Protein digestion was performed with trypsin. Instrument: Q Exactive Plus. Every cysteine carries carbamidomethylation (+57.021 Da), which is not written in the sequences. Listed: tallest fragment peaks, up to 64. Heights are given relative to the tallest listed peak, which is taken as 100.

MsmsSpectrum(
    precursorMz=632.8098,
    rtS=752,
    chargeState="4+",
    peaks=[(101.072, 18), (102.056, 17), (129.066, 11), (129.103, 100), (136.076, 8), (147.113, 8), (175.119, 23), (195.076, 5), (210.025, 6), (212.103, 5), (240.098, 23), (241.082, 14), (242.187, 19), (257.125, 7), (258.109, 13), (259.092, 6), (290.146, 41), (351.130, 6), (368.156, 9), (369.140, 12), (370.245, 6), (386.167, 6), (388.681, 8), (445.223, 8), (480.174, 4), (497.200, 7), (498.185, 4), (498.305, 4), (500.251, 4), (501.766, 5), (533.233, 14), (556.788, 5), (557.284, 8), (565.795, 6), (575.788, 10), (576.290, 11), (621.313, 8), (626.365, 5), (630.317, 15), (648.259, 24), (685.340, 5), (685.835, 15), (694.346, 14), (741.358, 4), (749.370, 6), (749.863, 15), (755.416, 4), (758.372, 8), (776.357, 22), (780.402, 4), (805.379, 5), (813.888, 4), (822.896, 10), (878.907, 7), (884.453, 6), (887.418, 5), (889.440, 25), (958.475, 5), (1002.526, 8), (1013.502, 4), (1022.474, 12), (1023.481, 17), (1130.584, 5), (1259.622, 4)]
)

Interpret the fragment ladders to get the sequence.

The precursor ion at m/z 632.8098 carries charge 4+, so its neutral mass is 2527.210 Da.

We read the y series from the C-terminus, starting from water plus a proton (19.018):
y1 175.119: +156.101 = R
y2 290.146: +115.027 = D
y4 533.233: +243.087 = a gap that could be D + Q, or E + N, or G + W
y5 648.259: +115.026 = D
y6 776.357: +128.098 = K
y7 889.440: +113.083 = L/I
y8 1002.526: +113.086 = L/I
y9 1130.584: +128.058 = Q
y10 1259.622: +129.038 = E
Whole peptide (MH+) minus the last y ion: 1268.60 = an unresolved gap

b-ion series, N-terminus onward, starting at 1.007 (a proton):
b2 242.187: +241.180 = a gap that could be K + L/I
b3 370.245: +128.058 = Q
b4 498.305: +128.060 = Q
b5 626.365: +128.060 = Q
b7 884.453: +258.088 = a mass that would fit E + E
b8 1013.502: +129.049 = E

Joining the ladders at b 1013.502 and y 1259.622: 256.10 = a mass that would fit Q + Q

Partial sequence: <241.180>QQQ<258.088>E<256.10>EQLLKD<243.087>DR. Each L may be isoleucine.

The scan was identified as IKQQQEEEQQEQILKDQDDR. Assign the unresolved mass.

241.180 Da is IK, whose residues add up to 241.179.
258.088 Da is EE, whose residues add up to 258.085.
256.10 Da is QQ, whose residues add up to 256.117.
243.087 Da is QD, whose residues add up to 243.086.
The peptide's calculated mass is 2527.215 Da.

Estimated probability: 0.99
Identified fragments: 101.072 = imm Q; 102.056 = imm E; 175.119 = y_1; 240.098 = int. QE-H2O; 241.082 = int. EE-H2O; 242.187 = b_2; 257.125 = int. QQ; 258.109 = int. QE; 259.092 = int. EE; 290.146 = y_2; 368.156 = int. QQE-H2O; 370.245 = b_3; 386.167 = int. QQE; 388.681 = y_6^2; 445.223 = y_7^2; 498.305 = b_4; 501.766 = y_8^2; 533.233 = y_4; 556.788 = y_9-H2O^2; 557.284 = y_9-NH3^2; 565.795 = y_9^2; 621.313 = y_10-H2O^2; 626.365 = b_5; 630.317 = y_10^2; 648.259 = y_5; 685.340 = y_11-H2O^2; 685.835 = y_11-NH3^2; 694.346 = y_11^2; 749.370 = y_12-H2O^2; 749.863 = y_12-NH3^2; 758.372 = y_12^2; 776.357 = y_6; 813.888 = y_13-H2O^2; 822.896 = y_13^2; 878.907 = y_14-NH3^2; 884.453 = b_7; 887.418 = y_14^2; 889.440 = y_7; 1002.526 = y_8; 1013.502 = b_8; 1130.584 = y_9; 1259.622 = y_10